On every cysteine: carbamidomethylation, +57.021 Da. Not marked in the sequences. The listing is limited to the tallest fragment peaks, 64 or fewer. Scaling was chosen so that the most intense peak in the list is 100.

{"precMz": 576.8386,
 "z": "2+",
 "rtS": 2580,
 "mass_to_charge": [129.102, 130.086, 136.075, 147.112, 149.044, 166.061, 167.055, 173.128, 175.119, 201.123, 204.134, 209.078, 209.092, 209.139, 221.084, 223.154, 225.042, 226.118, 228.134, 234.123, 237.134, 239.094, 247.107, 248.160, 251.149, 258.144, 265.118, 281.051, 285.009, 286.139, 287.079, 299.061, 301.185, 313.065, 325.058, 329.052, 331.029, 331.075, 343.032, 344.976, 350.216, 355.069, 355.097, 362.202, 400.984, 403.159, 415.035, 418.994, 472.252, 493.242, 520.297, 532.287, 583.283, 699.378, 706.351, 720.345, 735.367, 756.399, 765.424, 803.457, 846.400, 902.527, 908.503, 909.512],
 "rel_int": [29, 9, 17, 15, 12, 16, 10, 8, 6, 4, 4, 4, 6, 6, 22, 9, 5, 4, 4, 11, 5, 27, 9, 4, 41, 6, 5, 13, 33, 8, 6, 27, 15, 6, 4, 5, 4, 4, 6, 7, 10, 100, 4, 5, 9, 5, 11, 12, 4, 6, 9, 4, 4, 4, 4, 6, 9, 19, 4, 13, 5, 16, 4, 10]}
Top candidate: LHVSTINLQK, near certain, 99%
Mods: none | Elemental formula: C51H89N15O15 | Intensity explained: 23% | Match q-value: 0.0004 | Protein's organism: Homo sapiens
Ion assignments:
251.149: b2
129.102: y1-H2O
902.527: y8
147.112: y1
803.457: y7
350.216: b3
520.297: y9++
130.086: y1-NH3
223.154: a2
258.144: y2-NH3
765.424: b7

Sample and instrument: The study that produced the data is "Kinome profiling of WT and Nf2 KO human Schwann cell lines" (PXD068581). Taxon: Homo sapiens. Conditions of this sample: strain: hTERT ipn02.3 2lambda Schwann cell line; material: cultured Schwann cells; genotype: NF2 knockout; clone: NF2 knockout clone 3; medium: DMEM with 10% fetal bovine serum; extract: multiplexed kinase inhibitor bead (MIB) enrichment. Digestion enzyme: trypsin. The spectra come from Q Exactive HF, and fragmentation was by HCD.